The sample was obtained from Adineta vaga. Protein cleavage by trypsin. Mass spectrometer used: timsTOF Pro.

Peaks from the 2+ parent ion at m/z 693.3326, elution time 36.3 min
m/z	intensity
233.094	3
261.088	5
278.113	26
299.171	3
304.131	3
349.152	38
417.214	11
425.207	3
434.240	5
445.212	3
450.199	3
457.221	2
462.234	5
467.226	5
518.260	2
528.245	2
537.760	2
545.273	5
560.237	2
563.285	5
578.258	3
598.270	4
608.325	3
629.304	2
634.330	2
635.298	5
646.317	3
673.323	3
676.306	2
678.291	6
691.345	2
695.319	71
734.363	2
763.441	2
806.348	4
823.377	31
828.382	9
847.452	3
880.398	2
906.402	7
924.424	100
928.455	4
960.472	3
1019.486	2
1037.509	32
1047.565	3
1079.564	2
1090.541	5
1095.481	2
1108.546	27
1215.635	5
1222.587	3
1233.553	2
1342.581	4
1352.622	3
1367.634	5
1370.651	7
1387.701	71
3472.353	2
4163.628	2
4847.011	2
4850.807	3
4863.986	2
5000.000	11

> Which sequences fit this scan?
YNAITQPMYER (99%)

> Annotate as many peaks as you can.
b2-NH3 (261.088); b2 (278.113); int. NAI (299.171); b3 (349.152); a4 (434.240); b4-NH3 (445.212); y3-NH3 (450.199); b4 (462.234); y3 (467.226); b5-H2O (545.273); b5 (563.285); y4 (598.270); y5-NH3 (678.291); b6 (691.345); y5 (695.319); y6-NH3 (806.348); y6 (823.377); y7 (924.424); y8 (1037.509); y9-H2O (1090.541); y9 (1108.546); y10 (1222.587)

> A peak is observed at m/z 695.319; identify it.
The ion observed at m/z 695.319 is y5. It represents the last 5 residues (PMYER), charge 1+.

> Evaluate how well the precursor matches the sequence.
Theoretical m/z = 693.3295, thus error = +4.4 ppm.